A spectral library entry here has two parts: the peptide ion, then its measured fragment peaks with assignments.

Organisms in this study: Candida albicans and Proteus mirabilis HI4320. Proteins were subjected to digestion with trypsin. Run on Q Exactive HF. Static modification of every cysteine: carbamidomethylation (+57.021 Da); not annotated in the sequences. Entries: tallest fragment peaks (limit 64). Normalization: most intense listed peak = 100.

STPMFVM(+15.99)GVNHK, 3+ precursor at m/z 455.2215
120.081	38	immonium F
126.845	6	?
129.103	26	y1-H2O
130.086	21	y1-NH3
136.076	14	?
143.082	53	?
143.118	19	?
147.113	13	y1
150.066	5	?
153.102	100	?
156.077	6	?
161.092	46	a2
166.086	6	?
166.149	6	?
168.533	5	?
175.119	13	?
181.098	7	?
183.112	8	?
187.144	19	?
189.087	20	b2
201.106	70	?
206.100	9	?
215.139	7	?
216.559	14	?
219.149	18	?
224.113	7	?
229.101	59	?
235.082	12	?
251.121	31	?
252.109	16	?
266.160	10	y2-H2O
279.117	9	?
284.171	20	y2
376.170	32	int(PMF)
380.204	10	y3-H2O
381.188	7	y3-NH3
391.261	5	?
398.215	23	y3
442.215	5	?
443.715	5	?
447.240	6	?
463.237	5	?
475.236	10	int(PMFV)
552.312	7	?
554.309	24	y5
609.749	6	?
620.316	9	?
637.341	21	y6-CH4SO
684.321	7	?
694.384	10	?
701.337	15	y6
708.393	7	?
736.411	9	y7-CH4SO
737.403	6	?
748.120	5	?
800.416	7	y7
883.468	14	?
884.484	7	?
Posterior probability: 99%

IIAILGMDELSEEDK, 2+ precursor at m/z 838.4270
120.081	13	?
129.102	12	y1-H2O
136.075	8	?
147.113	9	y1
157.134	16	int(IA-CO)
172.115	6	?
175.119	10	?
185.128	24	int(IA)
185.165	7	?
197.128	10	?
199.181	76	a2
201.087	6	?
201.123	6	int(LS)
213.159	5	?
215.139	6	?
217.082	5	int(SE)
217.137	26	?
217.367	6	?
226.118	8	?
227.175	73	b2
230.116	5	?
240.098	9	?
245.076	9	int(DE)
245.132	23	?
253.188	5	?
258.108	16	?
262.140	13	y2
272.172	14	?
287.135	7	?
298.212	100	b3
311.134	17	?
312.118	8	?
327.211	5	?
329.144	22	?
355.237	5	int(AILG)
358.215	7	?
373.170	11	y3-H2O
383.301	9	a4
391.184	7	y3
397.213	8	?
411.295	10	b4
424.221	6	?
425.209	10	?
435.235	5	?
473.203	5	?
520.227	11	y4
589.249	6	y5-H2O
605.339	17	?
607.250	23	y5
608.245	5	?
617.367	6	?
720.348	18	y6
849.382	9	y7
905.489	12	?
964.410	7	y8
1033.546	7	?
1119.571	13	?
1120.585	27	?
1152.468	22	y10
1233.639	11	?
1255.222	5	?
1265.547	9	y11
1347.759	5	?
1417.778	6	?
Posterior probability: 99%

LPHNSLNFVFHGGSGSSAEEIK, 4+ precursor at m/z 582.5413
120.081	100	immonium F
129.065	7	?
129.103	31	y1-H2O
130.086	26	y1-NH3
131.082	15	?
136.076	25	?
143.118	7	?
147.113	45	y1
155.081	10	?
159.076	18	?
159.090	7	?
166.061	10	?
171.113	8	?
173.092	10	?
173.129	16	?
175.119	51	?
183.149	14	a2
185.165	7	?
195.088	9	?
197.129	11	?
199.180	20	?
201.087	11	?
201.123	8	?
211.144	24	b2
216.836	11	?
219.149	7	?
227.175	8	?
228.134	7	?
232.140	9	?
233.165	17	?
234.122	11	?
235.120	31	?
252.109	15	int(HGG)
257.163	7	?
259.094	14	?
260.197	30	y2
262.117	10	?
268.107	7	?
285.134	16	?
302.795	7	?
310.213	20	?
330.189	11	b3-H2O
339.141	9	int(HNS)
348.199	7	b3
356.228	7	?
371.230	17	y3-H2O
389.239	10	y3
518.284	19	y4
531.267	9	b5-H2O
549.279	9	b5
566.367	14	?
573.320	8	?
574.324	11	?
575.320	21	?
586.368	11	?
589.319	20	y5
668.377	33	?
676.351	11	y6
685.425	7	?
776.398	9	b7
848.490	15	?
903.459	17	?
904.448	7	?
1021.473	13	y11
Posterior probability: 99%